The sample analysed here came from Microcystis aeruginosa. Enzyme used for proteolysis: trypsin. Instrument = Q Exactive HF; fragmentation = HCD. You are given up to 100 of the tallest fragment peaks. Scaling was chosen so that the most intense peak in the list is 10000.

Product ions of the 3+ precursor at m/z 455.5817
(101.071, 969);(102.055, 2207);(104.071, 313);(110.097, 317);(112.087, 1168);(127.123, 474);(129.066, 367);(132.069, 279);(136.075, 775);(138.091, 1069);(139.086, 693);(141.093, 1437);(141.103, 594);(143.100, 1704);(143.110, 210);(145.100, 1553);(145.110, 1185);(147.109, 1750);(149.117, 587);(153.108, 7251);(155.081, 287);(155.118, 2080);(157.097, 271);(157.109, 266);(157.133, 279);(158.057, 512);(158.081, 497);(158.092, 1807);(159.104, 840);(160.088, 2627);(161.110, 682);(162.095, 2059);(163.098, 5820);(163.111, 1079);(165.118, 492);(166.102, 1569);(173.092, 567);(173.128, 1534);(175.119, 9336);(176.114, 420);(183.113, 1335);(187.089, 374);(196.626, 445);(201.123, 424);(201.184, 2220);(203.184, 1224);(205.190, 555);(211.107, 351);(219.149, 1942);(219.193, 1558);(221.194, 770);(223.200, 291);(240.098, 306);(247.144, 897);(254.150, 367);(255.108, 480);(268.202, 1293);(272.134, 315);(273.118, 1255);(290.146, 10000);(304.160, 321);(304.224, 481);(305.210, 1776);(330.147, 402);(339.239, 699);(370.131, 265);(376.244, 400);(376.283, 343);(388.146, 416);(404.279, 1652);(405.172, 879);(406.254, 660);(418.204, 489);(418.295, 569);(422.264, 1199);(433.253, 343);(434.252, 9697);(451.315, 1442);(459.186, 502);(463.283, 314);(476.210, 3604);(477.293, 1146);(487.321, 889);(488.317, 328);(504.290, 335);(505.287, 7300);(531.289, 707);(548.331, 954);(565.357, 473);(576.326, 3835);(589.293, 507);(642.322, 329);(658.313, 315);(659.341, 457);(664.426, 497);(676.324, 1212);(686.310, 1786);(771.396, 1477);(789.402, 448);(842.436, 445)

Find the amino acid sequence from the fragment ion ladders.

Precursor: m/z 455.5817; charge: 3+; neutral mass: 1363.723 Da.

Beginning at water plus a proton (19.018), read the y ions from the C-terminus:
y1 175.119: +156.101 = R
y2 290.146: +115.027 = D
y3 405.172: +115.026 = a mass that would fit D
y4 476.210: +71.038 = A
y5 589.293: +113.083 = L/I
y6 676.324: +87.031 = S
y7 789.402: +113.078 = L/I
From the last y ion to the whole peptide (MH+): 575.33 = a gap, perhaps D + R, after taking off the terminal +304.21

b-ion ladder, read starting at the N-terminus, from a single proton (1.007):
b1 434.252: +433.245 = E with the terminal +304.21
b2 505.287: +71.035 = A
b3 576.326: +71.039 = A

Reading, N- to C-terminus: (itraq8)-EAALSLA[gap 115.026]DR (unresolved stretches are given as masses). Any L could be I.

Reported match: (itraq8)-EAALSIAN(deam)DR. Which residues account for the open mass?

- N(deam): calculated 115.027, observed 115.026
Calculated mass 1363.725 Da; observed 1363.723 Da.

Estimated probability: 0.99
What each peak is:
175.119,y1
290.146,y2
405.172,y3
476.210,y4
589.293,y5
676.324,y6
789.402,y7
434.252,b1
505.287,b2
576.326,b3
157.109,y1-H2O
158.092,y1-NH3
272.134,y2-H2O
273.118,y2-NH3
388.146,y3-NH3
459.186,y4-NH3
658.313,y6-H2O
330.147,y6-NH3++
771.396,y7-H2O
842.436,y8-H2O
406.254,a1
477.293,a2
548.331,a3
173.128,int LS-CO
183.113,int LS-H2O
201.123,int LS
102.055,imm. E
112.087,imm. R-NH3
305.210,whole tag